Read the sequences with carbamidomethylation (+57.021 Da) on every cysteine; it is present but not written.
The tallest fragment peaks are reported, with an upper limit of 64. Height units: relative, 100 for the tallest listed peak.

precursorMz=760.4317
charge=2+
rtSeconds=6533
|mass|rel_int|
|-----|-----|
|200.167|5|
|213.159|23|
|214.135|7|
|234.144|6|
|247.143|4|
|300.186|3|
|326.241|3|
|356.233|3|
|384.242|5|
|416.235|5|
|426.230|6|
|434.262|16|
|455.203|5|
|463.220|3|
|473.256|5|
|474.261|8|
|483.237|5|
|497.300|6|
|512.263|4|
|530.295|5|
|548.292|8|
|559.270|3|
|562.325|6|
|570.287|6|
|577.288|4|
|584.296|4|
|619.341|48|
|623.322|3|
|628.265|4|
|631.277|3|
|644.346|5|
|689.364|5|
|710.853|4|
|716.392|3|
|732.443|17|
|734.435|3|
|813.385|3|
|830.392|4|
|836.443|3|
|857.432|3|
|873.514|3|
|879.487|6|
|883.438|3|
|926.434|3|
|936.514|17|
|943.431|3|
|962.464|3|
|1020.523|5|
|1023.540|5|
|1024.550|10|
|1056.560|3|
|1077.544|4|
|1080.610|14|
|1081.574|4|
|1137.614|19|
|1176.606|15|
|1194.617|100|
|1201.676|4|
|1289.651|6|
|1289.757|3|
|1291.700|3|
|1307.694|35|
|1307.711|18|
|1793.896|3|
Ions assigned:
  213.16 b2
  234.14 y2
  326.24 b3
  434.26 y4
  497.30 b6
  562.33 y5
  619.34 y6
  879.49 y8
  936.51 y9
  1023.54 y10
  1176.61 y13-18
  1194.62 y13
  1307.69 y14
Leading candidate: VLIGGGSGFIGQSLSK - 0.99
Modified residues: none | Elemental formula: C68H114N18O21 | Calculated mass: 1518.8406 Da | Error: +5.4 ppm | Intensity explained: 51% | Bonds covered: 9 of 15 | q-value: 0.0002 | Protein: Epimerase family protein SDR39U1 (XELAEV_18010298mg, A0A974DTY2) | Measured neutral mass: 1518.849 Da

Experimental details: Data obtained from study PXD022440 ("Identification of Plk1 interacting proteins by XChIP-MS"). The sample originates from Xenopus laevis. Sample details: material: chromatin immunoprecipitate from sperm nuclei replicated in egg extract; extract: formaldehyde cross-linked chromatin immunoprecipitation, in-gel tryptic digest. Digested with trypsin. Instrument | TripleTOF 4600.